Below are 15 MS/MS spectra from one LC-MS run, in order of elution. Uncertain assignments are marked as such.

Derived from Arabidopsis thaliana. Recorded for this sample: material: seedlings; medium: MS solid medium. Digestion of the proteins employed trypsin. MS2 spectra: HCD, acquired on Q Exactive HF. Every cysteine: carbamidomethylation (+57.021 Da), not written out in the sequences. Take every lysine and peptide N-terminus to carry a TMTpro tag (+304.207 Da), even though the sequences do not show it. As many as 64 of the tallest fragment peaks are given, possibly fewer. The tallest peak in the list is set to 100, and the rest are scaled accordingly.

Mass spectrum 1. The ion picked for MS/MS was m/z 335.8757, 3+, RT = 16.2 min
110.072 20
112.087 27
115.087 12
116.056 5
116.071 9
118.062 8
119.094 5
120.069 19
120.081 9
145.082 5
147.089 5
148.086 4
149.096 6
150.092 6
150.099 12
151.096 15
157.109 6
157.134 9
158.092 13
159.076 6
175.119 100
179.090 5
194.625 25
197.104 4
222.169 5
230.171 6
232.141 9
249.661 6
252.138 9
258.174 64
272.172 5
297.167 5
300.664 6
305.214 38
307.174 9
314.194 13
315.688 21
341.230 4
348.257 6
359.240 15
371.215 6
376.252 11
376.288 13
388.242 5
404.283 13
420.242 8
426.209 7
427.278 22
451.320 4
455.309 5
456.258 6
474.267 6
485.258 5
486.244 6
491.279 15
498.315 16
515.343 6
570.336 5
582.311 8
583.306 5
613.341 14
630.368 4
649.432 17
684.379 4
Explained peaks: no assignments
ID: not identified
Observed mass: 1004.605 Da

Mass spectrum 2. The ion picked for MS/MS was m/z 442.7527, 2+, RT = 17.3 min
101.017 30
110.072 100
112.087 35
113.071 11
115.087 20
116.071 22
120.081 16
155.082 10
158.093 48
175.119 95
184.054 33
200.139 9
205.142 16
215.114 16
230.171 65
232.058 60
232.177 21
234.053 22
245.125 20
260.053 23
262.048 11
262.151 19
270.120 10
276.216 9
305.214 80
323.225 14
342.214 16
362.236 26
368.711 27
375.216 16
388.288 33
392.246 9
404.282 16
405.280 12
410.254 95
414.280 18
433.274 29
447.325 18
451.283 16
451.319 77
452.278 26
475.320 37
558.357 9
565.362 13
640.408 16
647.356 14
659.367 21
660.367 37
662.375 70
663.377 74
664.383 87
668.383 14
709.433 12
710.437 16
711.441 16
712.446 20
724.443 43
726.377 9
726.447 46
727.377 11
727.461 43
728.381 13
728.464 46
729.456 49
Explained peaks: no assignments
ID: unidentified
Observed mass: 883.491 Da

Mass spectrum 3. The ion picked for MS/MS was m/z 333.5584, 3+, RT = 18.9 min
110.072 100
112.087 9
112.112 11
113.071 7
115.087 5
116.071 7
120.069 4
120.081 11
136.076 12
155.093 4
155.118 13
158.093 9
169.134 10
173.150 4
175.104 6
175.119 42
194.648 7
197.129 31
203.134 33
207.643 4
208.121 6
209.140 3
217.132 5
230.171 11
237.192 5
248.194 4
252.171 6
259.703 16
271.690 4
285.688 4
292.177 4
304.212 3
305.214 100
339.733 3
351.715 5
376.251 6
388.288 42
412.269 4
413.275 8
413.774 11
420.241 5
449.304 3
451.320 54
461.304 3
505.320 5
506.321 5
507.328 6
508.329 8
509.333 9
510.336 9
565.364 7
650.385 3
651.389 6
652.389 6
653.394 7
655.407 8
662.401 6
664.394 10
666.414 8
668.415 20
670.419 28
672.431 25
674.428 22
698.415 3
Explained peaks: no assignments
ID: unidentified
Observed mass: 997.653 Da

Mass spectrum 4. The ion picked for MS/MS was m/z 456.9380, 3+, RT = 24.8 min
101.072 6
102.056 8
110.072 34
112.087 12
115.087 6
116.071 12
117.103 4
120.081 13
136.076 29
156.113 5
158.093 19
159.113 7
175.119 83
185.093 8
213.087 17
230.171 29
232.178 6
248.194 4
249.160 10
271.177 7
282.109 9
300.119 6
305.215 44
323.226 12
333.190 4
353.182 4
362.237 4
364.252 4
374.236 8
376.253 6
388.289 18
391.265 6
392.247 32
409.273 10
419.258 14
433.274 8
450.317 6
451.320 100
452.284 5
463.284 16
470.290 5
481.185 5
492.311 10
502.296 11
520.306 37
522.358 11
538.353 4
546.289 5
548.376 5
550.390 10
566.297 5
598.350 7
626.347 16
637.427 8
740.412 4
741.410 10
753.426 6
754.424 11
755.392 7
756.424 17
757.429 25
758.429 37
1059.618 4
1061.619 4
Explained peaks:
101.07 immonium Q
282.11 internal PDS-H2O
300.12 internal PDS
305.22 cleaved tag
364.25 a1+
392.25 b1+
451.32 y1+
492.31 a2+
502.30 b2-H2O+
520.31 b2+
550.39 y2+
637.43 y3+
ID: SQPDSVK
Match confidence: fair, 70%
Observed mass: 1367.792 Da

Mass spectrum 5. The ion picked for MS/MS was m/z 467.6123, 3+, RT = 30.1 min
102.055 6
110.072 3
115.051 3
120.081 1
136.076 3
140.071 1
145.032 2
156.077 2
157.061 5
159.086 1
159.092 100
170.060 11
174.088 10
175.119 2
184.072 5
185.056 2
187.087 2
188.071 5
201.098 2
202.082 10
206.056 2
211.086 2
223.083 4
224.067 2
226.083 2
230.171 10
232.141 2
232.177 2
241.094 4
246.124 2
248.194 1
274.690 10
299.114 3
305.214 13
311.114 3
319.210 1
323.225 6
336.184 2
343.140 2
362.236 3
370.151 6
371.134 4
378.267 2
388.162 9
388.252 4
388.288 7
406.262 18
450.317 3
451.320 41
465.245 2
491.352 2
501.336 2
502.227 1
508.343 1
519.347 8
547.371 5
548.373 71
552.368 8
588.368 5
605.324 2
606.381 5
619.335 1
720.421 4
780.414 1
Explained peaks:
102.06 immonium E
305.21 cleaved tag
378.27 a1+
406.26 b1+
451.32 y1+
491.35 a2+
501.34 b2-H2O+
519.35 b2+
552.37 y2+
588.37 b3-H2O+
606.38 b3+
720.42 b4+
ID: TLSNETK
Match confidence: good, 90%
Observed mass: 1399.815 Da

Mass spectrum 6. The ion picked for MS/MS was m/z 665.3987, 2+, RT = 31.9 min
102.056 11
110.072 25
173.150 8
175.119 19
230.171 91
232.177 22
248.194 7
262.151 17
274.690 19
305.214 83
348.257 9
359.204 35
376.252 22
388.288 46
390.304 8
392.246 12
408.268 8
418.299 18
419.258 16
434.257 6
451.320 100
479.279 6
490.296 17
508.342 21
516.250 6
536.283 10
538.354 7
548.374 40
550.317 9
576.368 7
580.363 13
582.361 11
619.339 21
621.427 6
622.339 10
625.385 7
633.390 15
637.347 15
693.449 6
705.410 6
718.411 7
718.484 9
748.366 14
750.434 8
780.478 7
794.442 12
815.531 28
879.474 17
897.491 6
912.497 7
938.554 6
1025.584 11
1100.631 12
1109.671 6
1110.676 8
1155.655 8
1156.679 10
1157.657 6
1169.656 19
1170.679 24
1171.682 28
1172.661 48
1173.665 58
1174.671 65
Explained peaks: no assignments
ID: unknown
Observed mass: 1328.783 Da
Seems to contain ions of: LASESSK (2+, m/z 665.40): y1+ 451.32, y2+ 538.35, b3+ 576.37, y3+ 625.39, b4+ 705.41, b6+ 879.47, y6+ 912.50

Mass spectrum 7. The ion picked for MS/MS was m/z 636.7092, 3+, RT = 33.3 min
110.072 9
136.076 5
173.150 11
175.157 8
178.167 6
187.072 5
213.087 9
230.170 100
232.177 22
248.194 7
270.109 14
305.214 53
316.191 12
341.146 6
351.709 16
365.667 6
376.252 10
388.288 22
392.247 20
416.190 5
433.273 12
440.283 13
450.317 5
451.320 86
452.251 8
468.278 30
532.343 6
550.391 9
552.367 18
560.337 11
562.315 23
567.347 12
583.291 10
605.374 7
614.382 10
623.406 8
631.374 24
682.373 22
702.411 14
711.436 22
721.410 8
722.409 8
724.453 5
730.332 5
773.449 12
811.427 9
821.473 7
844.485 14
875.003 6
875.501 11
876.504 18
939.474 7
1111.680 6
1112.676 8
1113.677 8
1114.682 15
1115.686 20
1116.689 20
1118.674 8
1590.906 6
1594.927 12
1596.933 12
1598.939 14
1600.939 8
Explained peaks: no assignments
ID: none found
Observed mass: 1907.106 Da

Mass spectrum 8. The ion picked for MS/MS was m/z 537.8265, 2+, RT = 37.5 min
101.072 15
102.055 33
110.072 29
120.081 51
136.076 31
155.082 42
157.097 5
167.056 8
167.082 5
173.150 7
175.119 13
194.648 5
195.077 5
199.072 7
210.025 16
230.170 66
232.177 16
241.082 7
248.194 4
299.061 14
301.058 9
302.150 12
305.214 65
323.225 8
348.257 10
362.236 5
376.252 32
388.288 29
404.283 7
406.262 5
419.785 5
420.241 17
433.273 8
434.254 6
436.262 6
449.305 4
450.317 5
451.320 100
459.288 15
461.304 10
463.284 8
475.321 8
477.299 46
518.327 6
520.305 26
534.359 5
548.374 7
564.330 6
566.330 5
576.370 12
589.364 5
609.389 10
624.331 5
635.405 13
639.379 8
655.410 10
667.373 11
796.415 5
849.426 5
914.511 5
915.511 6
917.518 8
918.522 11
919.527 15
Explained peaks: no assignments
ID: unassigned
Observed mass: 1073.638 Da

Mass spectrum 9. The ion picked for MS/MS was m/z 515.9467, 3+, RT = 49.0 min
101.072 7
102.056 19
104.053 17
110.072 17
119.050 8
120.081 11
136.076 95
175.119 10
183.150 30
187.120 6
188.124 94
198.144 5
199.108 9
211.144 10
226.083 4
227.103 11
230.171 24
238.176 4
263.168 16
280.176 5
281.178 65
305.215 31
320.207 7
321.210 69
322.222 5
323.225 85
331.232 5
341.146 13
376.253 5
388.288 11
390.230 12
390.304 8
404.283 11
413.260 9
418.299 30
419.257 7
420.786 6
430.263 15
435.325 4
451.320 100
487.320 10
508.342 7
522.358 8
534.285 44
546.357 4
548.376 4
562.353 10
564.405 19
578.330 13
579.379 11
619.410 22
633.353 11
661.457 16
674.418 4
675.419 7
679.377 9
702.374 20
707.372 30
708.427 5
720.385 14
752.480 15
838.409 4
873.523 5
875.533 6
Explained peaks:
101.07 immonium Q
102.06 immonium E
104.05 immonium M
305.22 cleaved tag
390.30 a1+
418.30 b1+
451.32 y1+
562.35 y2-NH3+
578.33 b2+
579.38 y2+
679.38 a3+
707.37 b3+
708.43 y3+
838.41 b4+
ID: LCEMEQK
Match confidence: good, 85%
Observed mass: 1544.818 Da

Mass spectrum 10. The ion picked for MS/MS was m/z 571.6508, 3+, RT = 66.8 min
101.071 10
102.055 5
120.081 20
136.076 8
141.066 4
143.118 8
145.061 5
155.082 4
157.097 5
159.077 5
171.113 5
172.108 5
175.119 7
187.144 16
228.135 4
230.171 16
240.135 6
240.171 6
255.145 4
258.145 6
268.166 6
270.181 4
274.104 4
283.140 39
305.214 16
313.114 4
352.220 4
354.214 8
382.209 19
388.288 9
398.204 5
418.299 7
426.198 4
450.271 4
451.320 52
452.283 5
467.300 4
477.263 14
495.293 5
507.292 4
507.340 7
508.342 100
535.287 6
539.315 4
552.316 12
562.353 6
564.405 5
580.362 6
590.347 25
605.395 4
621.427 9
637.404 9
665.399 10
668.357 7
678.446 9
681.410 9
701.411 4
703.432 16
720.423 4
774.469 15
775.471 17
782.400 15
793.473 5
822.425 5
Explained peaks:
102.06 immonium E
305.21 cleaved tag
418.30 b1+
451.32 y1+
508.34 y2+
562.35 a3+
590.35 b3+
703.43 b4+
ID: LGDISDGENGK
Match confidence: tentative, 55%
Observed mass: 1711.931 Da

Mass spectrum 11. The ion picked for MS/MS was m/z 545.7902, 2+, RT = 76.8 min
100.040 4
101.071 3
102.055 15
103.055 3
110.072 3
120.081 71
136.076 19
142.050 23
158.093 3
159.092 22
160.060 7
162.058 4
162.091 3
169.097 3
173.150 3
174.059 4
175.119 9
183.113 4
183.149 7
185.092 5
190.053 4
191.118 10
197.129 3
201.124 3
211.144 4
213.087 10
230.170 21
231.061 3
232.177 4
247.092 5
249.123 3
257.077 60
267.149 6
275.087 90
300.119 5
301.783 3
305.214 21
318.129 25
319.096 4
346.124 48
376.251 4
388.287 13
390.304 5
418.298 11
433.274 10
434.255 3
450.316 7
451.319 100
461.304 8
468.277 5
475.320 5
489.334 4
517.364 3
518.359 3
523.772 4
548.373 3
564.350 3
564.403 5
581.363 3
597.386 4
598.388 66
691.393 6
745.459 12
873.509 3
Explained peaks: no assignments
ID: none found
Observed mass: 1089.566 Da

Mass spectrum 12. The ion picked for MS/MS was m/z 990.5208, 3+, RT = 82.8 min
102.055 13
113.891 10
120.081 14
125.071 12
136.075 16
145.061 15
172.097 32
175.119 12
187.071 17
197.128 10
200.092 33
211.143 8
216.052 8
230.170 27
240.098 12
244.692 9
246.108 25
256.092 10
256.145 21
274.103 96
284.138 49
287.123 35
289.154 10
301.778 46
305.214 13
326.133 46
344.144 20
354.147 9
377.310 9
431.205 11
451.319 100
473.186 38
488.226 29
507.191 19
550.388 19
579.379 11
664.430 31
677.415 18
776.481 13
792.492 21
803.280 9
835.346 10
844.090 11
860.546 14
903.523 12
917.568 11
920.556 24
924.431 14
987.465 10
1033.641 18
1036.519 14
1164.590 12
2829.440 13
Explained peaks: no assignments
ID: no reliable match
Observed mass: 2968.541 Da

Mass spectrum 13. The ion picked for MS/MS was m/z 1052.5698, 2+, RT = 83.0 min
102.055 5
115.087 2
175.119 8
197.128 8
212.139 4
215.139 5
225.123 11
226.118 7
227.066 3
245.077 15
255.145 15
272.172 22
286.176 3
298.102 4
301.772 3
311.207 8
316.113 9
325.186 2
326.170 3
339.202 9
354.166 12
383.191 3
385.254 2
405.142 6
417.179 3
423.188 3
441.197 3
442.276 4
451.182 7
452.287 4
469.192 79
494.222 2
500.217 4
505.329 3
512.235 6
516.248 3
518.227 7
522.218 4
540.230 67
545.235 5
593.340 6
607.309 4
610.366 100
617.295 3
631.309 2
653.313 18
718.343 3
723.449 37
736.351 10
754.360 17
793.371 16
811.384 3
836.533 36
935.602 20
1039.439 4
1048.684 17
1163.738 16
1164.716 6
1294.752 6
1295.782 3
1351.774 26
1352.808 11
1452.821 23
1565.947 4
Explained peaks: no assignments
ID: unknown
Observed mass: 2103.125 Da

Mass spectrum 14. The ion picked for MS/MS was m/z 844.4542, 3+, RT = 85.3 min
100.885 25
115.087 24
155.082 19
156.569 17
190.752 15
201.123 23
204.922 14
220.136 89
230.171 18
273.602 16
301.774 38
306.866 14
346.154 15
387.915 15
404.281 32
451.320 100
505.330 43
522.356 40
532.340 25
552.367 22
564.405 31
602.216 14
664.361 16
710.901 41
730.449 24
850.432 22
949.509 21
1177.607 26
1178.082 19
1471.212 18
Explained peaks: no assignments
ID: no reliable match
Observed mass: 2530.341 Da

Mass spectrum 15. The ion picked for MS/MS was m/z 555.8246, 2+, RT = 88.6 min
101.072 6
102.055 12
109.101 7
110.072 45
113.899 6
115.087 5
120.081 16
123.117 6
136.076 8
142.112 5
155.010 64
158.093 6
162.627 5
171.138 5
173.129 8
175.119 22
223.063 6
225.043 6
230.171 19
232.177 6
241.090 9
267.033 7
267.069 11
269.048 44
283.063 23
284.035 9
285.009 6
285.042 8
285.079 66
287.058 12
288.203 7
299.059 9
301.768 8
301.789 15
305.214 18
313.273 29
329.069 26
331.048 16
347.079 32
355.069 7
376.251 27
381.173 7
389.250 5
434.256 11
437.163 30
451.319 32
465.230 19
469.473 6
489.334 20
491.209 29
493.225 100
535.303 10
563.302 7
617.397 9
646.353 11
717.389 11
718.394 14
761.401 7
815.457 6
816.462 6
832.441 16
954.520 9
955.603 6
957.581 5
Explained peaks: no assignments
ID: unknown
Observed mass: 1109.635 Da